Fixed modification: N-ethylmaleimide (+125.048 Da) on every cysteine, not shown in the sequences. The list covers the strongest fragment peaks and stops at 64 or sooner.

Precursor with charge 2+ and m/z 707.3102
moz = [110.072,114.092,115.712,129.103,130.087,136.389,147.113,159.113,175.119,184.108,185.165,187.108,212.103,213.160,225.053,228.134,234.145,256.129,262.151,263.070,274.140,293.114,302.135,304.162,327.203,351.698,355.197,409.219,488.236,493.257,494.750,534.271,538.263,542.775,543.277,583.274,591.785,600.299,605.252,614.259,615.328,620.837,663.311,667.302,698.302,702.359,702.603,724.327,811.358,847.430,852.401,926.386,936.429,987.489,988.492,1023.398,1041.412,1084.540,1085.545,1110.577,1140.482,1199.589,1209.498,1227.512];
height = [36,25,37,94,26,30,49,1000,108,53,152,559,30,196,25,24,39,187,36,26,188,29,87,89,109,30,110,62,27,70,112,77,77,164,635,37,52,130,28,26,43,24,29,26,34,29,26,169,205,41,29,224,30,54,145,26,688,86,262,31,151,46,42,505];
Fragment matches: 159.113 (a2), 175.119 (y1), 187.108 (b2), 256.129 (b3-H2O), 262.151 (y2), 274.140 (b3), 302.135 (int SVD), 355.197 (b4-H2O), 409.219 (y3), 488.236 (b5), 538.263 (y4), 605.252 (y11-H2O++), 614.259 (y11++), 667.302 (y5), 698.302 (prec-H2O++), 724.327 (y6), 811.358 (y7), 926.386 (y8), 1023.398 (y9-H2O), 1041.412 (y9), 1140.482 (y10), 1209.498 (y11-H2O), 1227.512 (y11)
Potential peptides:
* SVSVDDSGEEFSR, 0.99
Molecular formula: C57H88N16O26; Matched intensity: 58%; Source protein: Uncharacterized protein DmX (Rbcn-3A, Q24593); Organism: Drosophila melanogaster; Measured neutral mass: 1412.606 Da; Residues whose order the peaks leave open: S1-V2

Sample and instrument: The sample is from Drosophila melanogaster. The sample: strain: S2R+; material: cells; genotype: control knockdown (lacZ dsRNA). The protease here was trypsin. Fragmentation: HCD; instrument: Q Exactive Plus.